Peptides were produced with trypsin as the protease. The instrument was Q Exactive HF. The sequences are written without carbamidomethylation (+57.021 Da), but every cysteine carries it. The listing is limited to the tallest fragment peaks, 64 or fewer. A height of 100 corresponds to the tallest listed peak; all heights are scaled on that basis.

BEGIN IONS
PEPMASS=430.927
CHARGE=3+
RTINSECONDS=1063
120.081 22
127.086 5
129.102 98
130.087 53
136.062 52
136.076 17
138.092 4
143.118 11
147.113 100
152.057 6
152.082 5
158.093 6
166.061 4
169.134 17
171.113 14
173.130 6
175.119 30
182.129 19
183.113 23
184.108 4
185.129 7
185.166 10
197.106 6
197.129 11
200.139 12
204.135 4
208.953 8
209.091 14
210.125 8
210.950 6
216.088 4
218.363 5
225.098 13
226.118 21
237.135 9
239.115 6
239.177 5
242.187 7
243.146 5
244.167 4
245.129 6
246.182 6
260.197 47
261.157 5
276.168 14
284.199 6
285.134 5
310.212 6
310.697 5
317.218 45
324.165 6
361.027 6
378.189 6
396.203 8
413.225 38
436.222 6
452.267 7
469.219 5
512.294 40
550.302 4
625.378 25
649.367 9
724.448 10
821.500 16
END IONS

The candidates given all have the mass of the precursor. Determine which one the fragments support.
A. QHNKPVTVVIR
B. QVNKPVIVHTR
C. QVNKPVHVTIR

B, peptide QVNKPVIVHTR.

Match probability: 0.99
Peak annotations:
- 175.119: y1
- 276.168: y2
- 413.225: y3
- 512.294: y4
- 625.378: y5
- 724.448: y6
- 821.500: y7
- 158.093: y1-NH3
- 396.203: y3-NH3
- 210.125: b2-H2O
- 324.165: b3-H2O
- 452.267: b4-H2O
- 550.302: b5-NH3
- 649.367: b6-NH3
- 200.139: a2
- 310.212: int(PVI)